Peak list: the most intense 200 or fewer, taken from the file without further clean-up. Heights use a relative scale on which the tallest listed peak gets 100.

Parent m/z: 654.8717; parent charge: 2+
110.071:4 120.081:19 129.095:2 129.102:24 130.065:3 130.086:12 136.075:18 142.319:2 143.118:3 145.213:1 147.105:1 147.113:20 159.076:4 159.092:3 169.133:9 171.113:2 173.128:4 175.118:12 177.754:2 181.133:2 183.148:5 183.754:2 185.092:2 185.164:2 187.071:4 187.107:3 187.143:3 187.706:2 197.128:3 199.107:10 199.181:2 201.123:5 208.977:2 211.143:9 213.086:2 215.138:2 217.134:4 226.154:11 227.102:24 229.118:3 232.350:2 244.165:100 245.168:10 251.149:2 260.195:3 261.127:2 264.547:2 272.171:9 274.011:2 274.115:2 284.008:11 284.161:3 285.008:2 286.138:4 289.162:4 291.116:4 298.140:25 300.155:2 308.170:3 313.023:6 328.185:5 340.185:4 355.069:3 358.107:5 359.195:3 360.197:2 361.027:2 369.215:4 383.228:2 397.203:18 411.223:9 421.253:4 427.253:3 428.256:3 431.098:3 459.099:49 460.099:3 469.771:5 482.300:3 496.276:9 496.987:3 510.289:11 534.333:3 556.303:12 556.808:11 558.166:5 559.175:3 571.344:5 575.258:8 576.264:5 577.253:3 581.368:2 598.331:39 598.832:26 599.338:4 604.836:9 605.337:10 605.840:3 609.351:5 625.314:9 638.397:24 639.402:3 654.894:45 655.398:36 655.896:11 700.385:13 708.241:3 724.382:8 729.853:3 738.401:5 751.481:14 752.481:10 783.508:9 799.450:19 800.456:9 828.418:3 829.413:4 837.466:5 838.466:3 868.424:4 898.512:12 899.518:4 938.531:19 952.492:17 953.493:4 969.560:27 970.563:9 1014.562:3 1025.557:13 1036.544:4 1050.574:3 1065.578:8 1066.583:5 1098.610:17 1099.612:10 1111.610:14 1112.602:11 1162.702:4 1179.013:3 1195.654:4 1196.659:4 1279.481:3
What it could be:
  IPEAVVEVLDPK (99%)
PTMs: none | Calculated mass: 1307.7337 Da | Precursor mass error: -3.7 ppm | Matched intensity: 41% | Organism: Homo sapiens
Peak identities: y1 = 147.113, y2 = 244.165, y3 = 359.195, y5 = 571.344, y6 = 700.385, y7 = 799.450, y9 = 969.560, y10 = 1098.610, y11 = 1195.654, y11++ = 598.331, b2 = 211.143, b3 = 340.185, b4 = 411.223, b5 = 510.289, b7 = 738.401, b8 = 837.466, b10 = 1065.578, y1-H2O = 129.102, y1-NH3 = 130.086, y2-H2O = 226.154, a2 = 183.148, a4 = 383.228, internal PEA = 298.140, internal EAV = 300.155, internal VVE = 328.185, internal VVEV = 427.253, internal PEAVV = 496.276, internal PEAVVE = 625.314, y2 iso1 = 245.168, y11++ iso1 = 598.832, y11++ iso2 = 599.338, y7 iso1 = 800.456, b8 iso1 = 838.466, y9 iso1 = 970.563, b10 iso1 = 1066.583, y10 iso1 = 1099.612, y11 iso1 = 1196.659

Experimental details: The sample material stems from Homo sapiens. The fragmentation method was HCD.